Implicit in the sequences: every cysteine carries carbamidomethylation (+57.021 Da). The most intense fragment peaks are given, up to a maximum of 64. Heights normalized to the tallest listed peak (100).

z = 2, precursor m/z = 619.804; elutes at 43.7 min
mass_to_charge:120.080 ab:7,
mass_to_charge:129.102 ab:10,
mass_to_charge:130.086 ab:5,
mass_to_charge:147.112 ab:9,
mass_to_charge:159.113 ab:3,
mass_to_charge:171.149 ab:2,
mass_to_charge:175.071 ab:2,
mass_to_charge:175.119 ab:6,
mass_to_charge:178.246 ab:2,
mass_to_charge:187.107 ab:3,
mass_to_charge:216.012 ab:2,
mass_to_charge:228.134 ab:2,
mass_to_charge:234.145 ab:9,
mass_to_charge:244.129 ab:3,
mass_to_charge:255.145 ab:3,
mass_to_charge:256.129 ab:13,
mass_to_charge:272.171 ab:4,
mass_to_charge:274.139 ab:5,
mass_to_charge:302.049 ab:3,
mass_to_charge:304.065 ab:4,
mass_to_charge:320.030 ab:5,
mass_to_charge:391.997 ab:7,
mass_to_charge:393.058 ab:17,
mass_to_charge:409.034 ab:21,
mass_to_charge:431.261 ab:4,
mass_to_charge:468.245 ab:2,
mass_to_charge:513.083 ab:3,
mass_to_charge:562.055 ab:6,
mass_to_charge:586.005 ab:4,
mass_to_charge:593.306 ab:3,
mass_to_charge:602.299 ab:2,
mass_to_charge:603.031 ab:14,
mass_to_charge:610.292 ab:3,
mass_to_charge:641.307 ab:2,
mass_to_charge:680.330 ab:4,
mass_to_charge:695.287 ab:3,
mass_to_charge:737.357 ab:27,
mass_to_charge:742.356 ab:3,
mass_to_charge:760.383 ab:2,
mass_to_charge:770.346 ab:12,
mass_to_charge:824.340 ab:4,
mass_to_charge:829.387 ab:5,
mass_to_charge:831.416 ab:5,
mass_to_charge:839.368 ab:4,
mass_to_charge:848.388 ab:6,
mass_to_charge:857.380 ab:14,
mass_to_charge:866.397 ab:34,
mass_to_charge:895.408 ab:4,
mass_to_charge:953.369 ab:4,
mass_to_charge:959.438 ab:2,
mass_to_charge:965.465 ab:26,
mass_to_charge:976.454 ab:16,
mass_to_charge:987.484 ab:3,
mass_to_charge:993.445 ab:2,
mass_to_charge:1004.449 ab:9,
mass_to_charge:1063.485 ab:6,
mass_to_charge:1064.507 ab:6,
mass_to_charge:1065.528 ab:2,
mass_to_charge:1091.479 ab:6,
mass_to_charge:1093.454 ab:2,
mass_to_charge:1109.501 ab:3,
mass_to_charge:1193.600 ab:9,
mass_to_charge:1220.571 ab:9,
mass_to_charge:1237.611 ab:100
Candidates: {"SSVVEGSTGYPR": "99%"}
Molecular formula: C52H83N15O20
Bond coverage: 8 of 11
Observed mass: 1237.593 Da
Peak identities:
175.071: b2
175.119: y1
255.145: y2-NH3
256.129: b3-H2O
272.171: y2
274.139: b3
593.306: y5
680.330: y6
737.357: y7
848.388: y8-H2O
866.397: y8
965.465: y9

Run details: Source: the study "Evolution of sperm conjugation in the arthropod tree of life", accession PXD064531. The sample: organism: Cuerna striata; material: spermatostyles (pooled from several males); extract: SDS-PAGE gel slice, in-gel tryptic digest; fraction: gel slice 2. Proteolytic enzyme: trypsin. Source instrument: Orbitrap Fusion Lumos.